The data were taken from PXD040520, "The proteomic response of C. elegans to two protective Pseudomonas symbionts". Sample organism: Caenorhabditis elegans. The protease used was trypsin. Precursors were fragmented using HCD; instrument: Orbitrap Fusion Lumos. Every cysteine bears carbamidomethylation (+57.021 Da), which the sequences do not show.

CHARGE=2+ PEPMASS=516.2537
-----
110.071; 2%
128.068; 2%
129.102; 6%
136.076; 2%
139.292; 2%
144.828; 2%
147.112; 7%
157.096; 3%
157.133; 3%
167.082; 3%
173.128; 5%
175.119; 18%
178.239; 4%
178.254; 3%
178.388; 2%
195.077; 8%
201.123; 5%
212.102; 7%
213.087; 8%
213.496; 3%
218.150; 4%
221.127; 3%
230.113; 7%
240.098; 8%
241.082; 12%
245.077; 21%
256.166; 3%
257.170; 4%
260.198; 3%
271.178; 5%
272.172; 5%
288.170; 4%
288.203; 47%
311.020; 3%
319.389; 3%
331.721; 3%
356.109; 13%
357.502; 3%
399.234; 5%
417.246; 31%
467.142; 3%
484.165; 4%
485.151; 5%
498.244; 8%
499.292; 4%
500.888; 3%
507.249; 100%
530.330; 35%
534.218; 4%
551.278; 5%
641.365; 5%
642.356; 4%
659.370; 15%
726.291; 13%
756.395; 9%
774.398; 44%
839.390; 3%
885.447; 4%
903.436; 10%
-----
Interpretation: QEDELEIR, high
Modifications: none; Chemical formula: C42H70N12O18; Calculated mass: 1030.4931 Da; Bonds covered: 7 of 7; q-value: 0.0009; Organism: Caenorhabditis elegans; Neutral mass: 1030.493 Da; Order not fixed by the main ion series: none
Ion assignments: {"175.119": "y1", "288.203": "y2", "417.246": "y3", "530.330": "y4", "659.370": "y5", "774.398": "y6", "903.436": "y7", "271.178": "y2-NH3", "399.234": "y3-H2O", "641.365": "y5-H2O", "240.098": "b2-H2O", "241.082": "b2-NH3", "356.109": "b3-NH3", "484.165": "b4-H2O", "485.151": "b4-NH3", "726.291": "b6-H2O", "230.113": "a2", "507.249": "precursor-H2O(2+)", "245.077": "ED internal"}